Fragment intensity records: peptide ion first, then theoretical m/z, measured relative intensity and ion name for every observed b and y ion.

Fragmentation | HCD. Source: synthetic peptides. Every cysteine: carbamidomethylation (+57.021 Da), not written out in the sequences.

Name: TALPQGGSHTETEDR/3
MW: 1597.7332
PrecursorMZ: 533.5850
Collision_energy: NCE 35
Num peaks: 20
173.092 53 b2
175.119 12 y1
286.176 7 b3
290.146 10 y2
375.667 1 y6++
419.188 1 y3
444.196 3 y7++
516.223 2 y9++
520.236 7 y4
544.734 24 y10++
608.763 13 y11++
649.279 10 y5
657.289 100 y12++
713.831 10 y13++
750.326 11 y6
887.385 4 y7
974.417 2 y8
1031.439 3 y9
1088.460 17 y10
1216.519 2 y11

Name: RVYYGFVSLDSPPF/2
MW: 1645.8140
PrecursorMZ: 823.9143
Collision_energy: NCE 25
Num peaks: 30
166.086 1 y1
256.177 1 b2
263.139 9 y2
360.192 100 y3
419.240 2 b3
443.235 1 b7++
447.224 10 y4
486.751 1 b8++
543.293 1 b9++
562.251 1 y5
582.303 2 b4
600.806 1 b10++
639.325 1 b5
644.322 4 b11++
675.335 1 y6
692.848 4 b12++
741.375 2 b13++
762.367 3 y7
786.393 5 b6
861.435 1 y8
885.462 12 b7
972.494 4 b8
1008.504 1 y9
1065.525 1 y10
1085.578 5 b9
1200.605 12 b10
1228.589 1 y11
1287.637 44 b11
1384.690 1 b12
1391.652 1 y12

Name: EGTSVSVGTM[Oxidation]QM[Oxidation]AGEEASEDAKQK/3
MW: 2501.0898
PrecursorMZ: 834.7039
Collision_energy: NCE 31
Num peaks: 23
147.113 21 y1
187.071 22 b2
275.171 26 y2
375.151 17 b4
403.266 15 y3
438.725 16 y8++
474.303 45 y4
589.330 29 y5
705.314 16 y13++
718.373 16 y6
769.344 12 y14++
805.405 47 y7
842.861 16 y15++
876.442 47 y8
921.896 100 y17++
971.430 37 y18++
1005.485 32 y9
1014.946 100 y19++
1064.480 18 y20++
1134.527 16 y10
1191.549 75 y11
1262.586 53 y12
1409.621 24 y13

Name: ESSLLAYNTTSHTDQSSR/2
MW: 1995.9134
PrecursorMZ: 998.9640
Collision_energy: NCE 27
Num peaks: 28
175.119 6 y1
304.114 16 b3
349.183 13 y3
417.198 27 b4
477.242 48 y4
530.282 20 b5
560.255 4 y10++
592.269 20 y5
601.319 28 b6
693.316 32 y6
698.808 32 y12++
734.327 44 y13++
764.383 7 b7
790.869 46 y14++
830.375 32 y7
847.411 12 y15++
890.927 23 y16++
917.407 47 y8
934.443 21 y17++
1018.455 40 y9
1119.503 46 y10
1233.545 100 y11
1396.609 94 y12
1405.659 10 b13
1467.646 94 y13
1520.686 16 b14
1580.730 26 y14
1648.745 7 b15

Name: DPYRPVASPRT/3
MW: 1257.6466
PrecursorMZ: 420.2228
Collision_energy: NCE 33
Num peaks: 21
120.066 1 y1
187.113 3 y3++
213.087 4 b2
230.629 2 y4++
266.629 4 b4++
276.167 1 y2
315.156 3 b5++
364.208 3 y7++
373.219 22 y3
376.150 1 b3
400.208 1 b7++
442.259 15 y8++
460.251 22 y4
523.791 100 y9++
531.289 28 y5
532.251 6 b4
572.317 19 y10++
629.304 1 b5
630.357 4 y6
727.410 15 y7
799.410 1 b7

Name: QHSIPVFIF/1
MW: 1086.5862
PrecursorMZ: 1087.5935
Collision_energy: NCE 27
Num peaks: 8
266.125 27 b2
353.157 36 b3
426.239 8 y3
466.241 46 b4
622.360 100 y5
662.362 13 b6
735.444 12 y6
922.515 35 b8

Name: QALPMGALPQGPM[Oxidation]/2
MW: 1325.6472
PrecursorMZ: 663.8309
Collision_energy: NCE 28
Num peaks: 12
166.053 79 y1
200.103 13 b2
263.106 80 y2
313.187 27 b3
320.127 47 y3
545.239 100 y5
598.302 9 b6
658.323 23 y6
669.339 21 b7
782.423 22 b8
1014.475 26 y10
1064.556 9 b11

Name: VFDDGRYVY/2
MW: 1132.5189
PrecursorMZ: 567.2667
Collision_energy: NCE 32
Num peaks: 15
182.081 11 y1
247.144 11 b2
281.150 2 y2
345.664 1 b6++
362.171 2 b3
477.198 1 b4
517.733 1 y8++
600.314 1 y4
657.336 32 y5
690.321 4 b6
772.362 31 y6
853.384 12 b7
887.389 100 y7
952.452 5 b8
1034.458 37 y8

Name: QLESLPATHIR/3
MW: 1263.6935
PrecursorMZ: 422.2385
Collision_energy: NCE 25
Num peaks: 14
175.119 7 y1
213.135 3 y3++
242.150 3 b2
263.658 2 y4++
288.203 7 y2
299.177 3 y5++
347.703 100 y6++
404.245 10 y7++
425.262 8 y3
447.761 7 y8++
512.283 14 y9++
526.310 14 y4
597.347 13 y5
694.399 36 y6

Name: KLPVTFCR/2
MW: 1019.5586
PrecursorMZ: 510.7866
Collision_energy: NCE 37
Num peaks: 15
175.119 9 y1
242.186 9 b2
270.181 1 b5++
292.136 1 y4++
335.150 3 y2
339.239 1 b3
341.671 1 y5++
390.197 18 y6++
438.307 1 b4
446.739 1 y7++
482.218 8 y3
583.266 55 y4
682.334 21 y5
779.387 100 y6
892.471 8 y7

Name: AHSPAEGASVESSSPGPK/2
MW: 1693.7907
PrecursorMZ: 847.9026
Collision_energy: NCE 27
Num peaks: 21
209.103 84 b2
244.166 6 y2
296.135 100 b3
398.240 16 y4
464.225 4 b5
572.304 5 y6
593.268 8 b6
659.336 7 y7
700.339 40 y15++
721.326 6 b8
743.855 48 y16++
788.378 9 y8
812.384 13 y17++
887.447 10 y9
974.479 16 y10
1102.537 24 y12
1231.580 7 y13
1297.566 5 b14
1302.617 6 y14
1399.670 99 y15
1486.702 50 y16

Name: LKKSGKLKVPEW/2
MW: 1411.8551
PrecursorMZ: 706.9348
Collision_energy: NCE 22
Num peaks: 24
205.097 3 y1
242.186 20 b2
334.140 3 y2
370.281 10 b3
431.193 100 y3
457.313 4 b4
491.842 2 b9++
514.335 2 b5
530.261 12 y4
540.369 6 b10++
586.345 51 y10++
604.890 62 b11++
642.430 9 b6
650.393 11 y11++
658.356 6 y5
755.514 6 b7
771.440 6 y6
883.609 11 b8
899.535 2 y7
956.556 5 y8
982.677 71 b9
1043.588 17 y9
1171.683 16 y10
1208.772 1 b11

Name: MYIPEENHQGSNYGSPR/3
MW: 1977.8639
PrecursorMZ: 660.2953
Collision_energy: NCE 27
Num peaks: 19
272.172 2 y2
295.111 35 b2
359.204 1 y3
408.195 5 b3
416.225 1 y4
551.755 1 y10++
579.289 1 y5
608.776 1 y11++
673.298 4 y12++
693.331 1 y6
737.819 3 y13++
780.363 1 y7
786.345 100 y14++
837.385 5 y8
842.887 17 y15++
924.419 4 y16++
965.444 3 y9
1102.502 2 y10
1216.545 1 y11

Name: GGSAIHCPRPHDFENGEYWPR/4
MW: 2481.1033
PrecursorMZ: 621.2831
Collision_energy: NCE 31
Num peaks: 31
115.050 1 b2
136.589 1 y2++
175.119 6 y1
202.082 2 b3
272.172 13 y2
273.119 3 b4
311.161 2 y4++
386.203 1 b5
429.200 4 b12+++
458.251 13 y3
478.223 1 b13+++
521.237 3 b14+++
523.262 3 b6
559.251 3 b15+++
578.258 2 b16+++
585.783 2 b11++
621.314 100 y4
643.296 10 b12++
683.293 2 b7
699.643 1 y16+++
716.831 4 b13++
737.338 2 y17+++
750.357 4 y5
781.352 8 b14++
807.378 5 y6
866.884 5 b16++
900.416 2 y14++
921.421 3 y7
931.405 4 b17++
1012.937 1 b18++
1050.464 1 y8